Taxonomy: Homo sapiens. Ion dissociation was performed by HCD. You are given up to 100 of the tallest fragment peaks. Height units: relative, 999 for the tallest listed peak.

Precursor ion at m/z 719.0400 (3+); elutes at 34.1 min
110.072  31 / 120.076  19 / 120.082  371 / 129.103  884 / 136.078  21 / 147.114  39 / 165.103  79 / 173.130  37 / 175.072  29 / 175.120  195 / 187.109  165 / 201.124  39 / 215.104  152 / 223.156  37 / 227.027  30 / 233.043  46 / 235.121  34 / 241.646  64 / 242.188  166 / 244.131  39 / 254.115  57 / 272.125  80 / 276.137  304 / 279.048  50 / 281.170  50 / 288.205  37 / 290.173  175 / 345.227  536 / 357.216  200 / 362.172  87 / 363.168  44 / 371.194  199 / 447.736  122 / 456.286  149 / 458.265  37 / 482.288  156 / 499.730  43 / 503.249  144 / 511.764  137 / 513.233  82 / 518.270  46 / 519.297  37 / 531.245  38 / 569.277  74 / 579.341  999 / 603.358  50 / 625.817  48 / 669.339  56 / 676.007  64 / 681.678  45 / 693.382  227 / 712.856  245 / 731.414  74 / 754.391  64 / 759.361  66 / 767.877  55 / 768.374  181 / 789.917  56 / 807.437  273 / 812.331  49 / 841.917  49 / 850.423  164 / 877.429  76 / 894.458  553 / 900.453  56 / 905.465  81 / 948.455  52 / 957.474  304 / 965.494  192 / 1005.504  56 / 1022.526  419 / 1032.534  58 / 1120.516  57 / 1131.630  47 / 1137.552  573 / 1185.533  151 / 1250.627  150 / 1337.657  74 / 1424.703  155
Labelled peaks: immonium H (110.072); immonium F (120.082); SL-CO internal (173.130); SS internal (175.072); y1 (175.120); DV-CO internal (187.109); SL internal (201.124); DV internal (215.104); PH internal (235.121); y4^2 (241.646); b2 (242.188); KD internal (244.131); FQ internal (276.137); y2 (288.205); y5^2 (290.173); y3 (345.227); b3 (357.216); DVF internal (362.172); FQS internal (363.168); y8^2 (447.736); b4 (456.286); y4 (482.288); y10-NH3^2 (503.249); y10^2 (511.764); y11^2 (569.277); y5 (579.341); b5 (603.358); y12^2 (625.817); y13^2 (669.339); y6 (693.382); y14^2 (712.856); b6 (731.414); y15-H2O^2 (767.877); y15-NH3^2 (768.374); y7 (807.437); y16-NH3^2 (841.917); y16^2 (850.423); y8-NH3 (877.429); y8 (894.458); b8 (905.465); y9-NH3 (948.455); y18^2 (957.474); y9 (965.494); y10-NH3 (1005.504); y10 (1022.526); y11-NH3 (1120.516); y11 (1137.552); y12 (1250.627); y13 (1337.657); y14 (1424.703)
Ranked matches:
1. LKDVFQSSLDGASNNPHGLR, probability 99%
Modified residues: none; Elemental formula: C92H147N29O31; Calculated mass: 2154.0818 Da; Intensity explained: 77%; Bond coverage: 18 of 19; Source protein: Melanoma-associated antigen B10 (MAGEB10, Q96LZ2); Residues: 46-65; Organism: Homo sapiens; Measured neutral mass: 2154.098 Da